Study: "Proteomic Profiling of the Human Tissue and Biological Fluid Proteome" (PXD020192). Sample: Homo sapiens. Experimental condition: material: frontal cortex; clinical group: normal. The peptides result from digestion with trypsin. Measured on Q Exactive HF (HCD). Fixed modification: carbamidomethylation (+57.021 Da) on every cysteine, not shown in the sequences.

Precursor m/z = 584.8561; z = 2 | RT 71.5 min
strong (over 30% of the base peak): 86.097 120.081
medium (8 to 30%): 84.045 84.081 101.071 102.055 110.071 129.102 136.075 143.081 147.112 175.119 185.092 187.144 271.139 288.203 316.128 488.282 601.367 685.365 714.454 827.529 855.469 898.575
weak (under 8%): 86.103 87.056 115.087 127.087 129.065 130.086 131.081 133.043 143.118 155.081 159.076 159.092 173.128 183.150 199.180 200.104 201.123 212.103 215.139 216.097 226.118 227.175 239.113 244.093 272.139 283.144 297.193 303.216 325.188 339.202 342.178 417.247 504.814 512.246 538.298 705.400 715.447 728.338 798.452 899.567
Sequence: AAQALLLAELR
Certainty: 0.99
Alternatives: n/a
Formula: C52H93N15O15
Theoretical neutral mass: 1167.6976 Da
Protein: WD repeat-containing protein 7 (WDR7, Q9Y4E6)
Position in protein: 1026-1036
Protein's organism: Homo sapiens
Cleavage: one end was not made by the enzyme
Order not shown by the fragments: none
Ions assigned:
84.045	Imm-E-H2O
86.097	Imm-L/I
101.071	Imm-Q
102.055	Imm-E
115.087	a2
143.081	b2
175.119	y1
271.139	b3
288.203	y2
342.178	b4
417.247	y3
488.282	y4
504.814	y9-H2O 2+
601.367	y5
714.454	y6
827.529	y7
898.575	y8